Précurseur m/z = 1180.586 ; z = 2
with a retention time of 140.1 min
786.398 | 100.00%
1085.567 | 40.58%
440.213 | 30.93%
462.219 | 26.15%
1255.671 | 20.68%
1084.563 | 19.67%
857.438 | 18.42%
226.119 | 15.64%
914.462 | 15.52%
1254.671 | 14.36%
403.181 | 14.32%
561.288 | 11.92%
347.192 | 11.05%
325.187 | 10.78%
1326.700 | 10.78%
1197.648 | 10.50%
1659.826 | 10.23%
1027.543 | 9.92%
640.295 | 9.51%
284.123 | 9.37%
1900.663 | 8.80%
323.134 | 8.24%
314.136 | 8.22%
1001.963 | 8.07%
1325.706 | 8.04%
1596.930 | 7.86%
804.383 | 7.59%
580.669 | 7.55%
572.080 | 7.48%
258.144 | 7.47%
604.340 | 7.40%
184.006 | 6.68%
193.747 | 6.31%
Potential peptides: {"ATETLDAGEFAGIGLGAPGAVDAEK": "99%"}
Elemental formula: C102H162N26O38; Intensity explained: 72%; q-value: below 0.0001; From protein: Glucokinase, putative (CT2007, Q8KAZ1); Organism: Chlorobaculum tepidum; Observed mass: 2359.157 Da
Ion assignments:
347.192 → y3
462.219 → y4
561.288 → y5
786.398 → y8
857.438 → y9
914.462 → y10
1027.543 → y11
1084.563 → y12
1197.648 → y13
1254.671 → y14
1325.706 → y15
403.181 → b4
258.144 → y2-H2O
284.123 → b3-H2O
226.119 → GAP internal
325.187 → PGAV internal
440.213 → PGAVD internal
1255.671 → y14 iso1
1326.700 → y15 iso1

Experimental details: Sample source (organism): Chlorobaculum tepidum TLS. Sample conditions: material: whole cell lysate; time: 20 hours post incubation. Cleaved with trypsin. Fragmentation mode: HCD.